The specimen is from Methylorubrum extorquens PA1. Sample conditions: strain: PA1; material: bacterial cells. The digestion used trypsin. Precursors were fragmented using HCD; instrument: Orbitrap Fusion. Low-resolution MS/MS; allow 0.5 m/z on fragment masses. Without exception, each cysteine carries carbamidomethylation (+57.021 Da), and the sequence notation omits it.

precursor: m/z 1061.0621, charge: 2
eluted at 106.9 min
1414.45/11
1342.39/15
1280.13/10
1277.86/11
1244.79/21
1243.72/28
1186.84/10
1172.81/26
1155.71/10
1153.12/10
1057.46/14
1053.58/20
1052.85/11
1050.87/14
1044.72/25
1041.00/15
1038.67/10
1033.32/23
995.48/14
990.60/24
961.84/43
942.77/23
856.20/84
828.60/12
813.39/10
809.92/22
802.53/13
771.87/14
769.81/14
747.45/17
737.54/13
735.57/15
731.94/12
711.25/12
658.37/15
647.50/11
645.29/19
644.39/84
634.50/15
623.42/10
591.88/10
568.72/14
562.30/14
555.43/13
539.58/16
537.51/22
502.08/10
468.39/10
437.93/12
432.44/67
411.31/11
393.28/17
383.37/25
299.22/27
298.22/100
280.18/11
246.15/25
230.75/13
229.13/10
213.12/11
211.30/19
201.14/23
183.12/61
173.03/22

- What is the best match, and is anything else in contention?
  1) SLPIPAWLAETGGALPDWRA (99%)

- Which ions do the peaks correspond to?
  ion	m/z
y2	246.15
y3	432.44
y5	644.39
y7	828.60
y9	942.77
y11	1172.81
y12	1243.72
y16^2	856.20
b2	201.14
b3	298.22
b4	411.31
y2-17	229.13
y11-17	1155.71
b2-18	183.12
b3-18	280.18
b4-18	393.28
b7-18	747.45
a2	173.03
a4	383.37
a7	737.54
y5 M+1	645.29
y12 M+1	1244.79